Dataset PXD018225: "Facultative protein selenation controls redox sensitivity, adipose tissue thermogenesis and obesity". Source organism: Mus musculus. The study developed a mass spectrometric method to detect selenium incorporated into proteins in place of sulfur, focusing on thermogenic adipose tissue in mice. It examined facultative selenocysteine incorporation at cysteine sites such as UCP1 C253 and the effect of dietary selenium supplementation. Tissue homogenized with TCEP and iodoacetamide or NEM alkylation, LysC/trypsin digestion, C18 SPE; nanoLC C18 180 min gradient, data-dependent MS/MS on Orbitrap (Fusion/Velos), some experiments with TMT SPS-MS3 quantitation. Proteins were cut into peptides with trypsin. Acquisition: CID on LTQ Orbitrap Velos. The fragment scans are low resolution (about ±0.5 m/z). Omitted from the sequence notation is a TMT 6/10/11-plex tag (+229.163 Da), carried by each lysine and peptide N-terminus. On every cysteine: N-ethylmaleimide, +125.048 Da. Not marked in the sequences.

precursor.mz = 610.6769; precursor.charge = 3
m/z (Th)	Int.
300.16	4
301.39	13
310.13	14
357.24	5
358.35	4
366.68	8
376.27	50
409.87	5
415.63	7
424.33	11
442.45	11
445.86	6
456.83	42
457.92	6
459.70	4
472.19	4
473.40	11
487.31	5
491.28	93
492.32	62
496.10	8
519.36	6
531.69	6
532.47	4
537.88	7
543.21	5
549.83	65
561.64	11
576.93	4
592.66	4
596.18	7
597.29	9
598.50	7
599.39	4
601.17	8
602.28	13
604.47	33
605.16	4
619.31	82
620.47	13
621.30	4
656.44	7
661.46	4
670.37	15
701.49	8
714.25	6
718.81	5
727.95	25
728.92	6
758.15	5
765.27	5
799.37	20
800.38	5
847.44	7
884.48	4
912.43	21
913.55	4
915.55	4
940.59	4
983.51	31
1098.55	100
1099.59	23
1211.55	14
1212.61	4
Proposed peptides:
* VLCELADLQDK - 0.99
Formula: C75[13C]8H138N16[15N]2O25S | Error: +4.3 ppm | Protein: T-complex protein 1 subunit alpha (Tcp1, P11983) | Position in protein: 74-84 | Precursor neutral mass: 1829.009 Da
Fragment annotation:
376.27 → y1
491.28 → y2
619.31 → y3
310.13 → y3++
366.68 → y4++
847.44 → y5
459.70 → y6++
670.37 → b3
799.37 → b4
912.43 → b5
456.83 → b5++
983.51 → b6
1098.55 → b7
549.83 → b7++
1211.55 → b8
727.95 → b10++
602.28 → y3-NH3
597.29 → b8-H2O++
718.81 → b10-H2O++
424.33 → y5++ or b2-H2O
620.47 → y3 iso1
800.38 → b4 iso1
913.55 → b5 iso1
1099.59 → b7 iso1
1212.61 → b8 iso1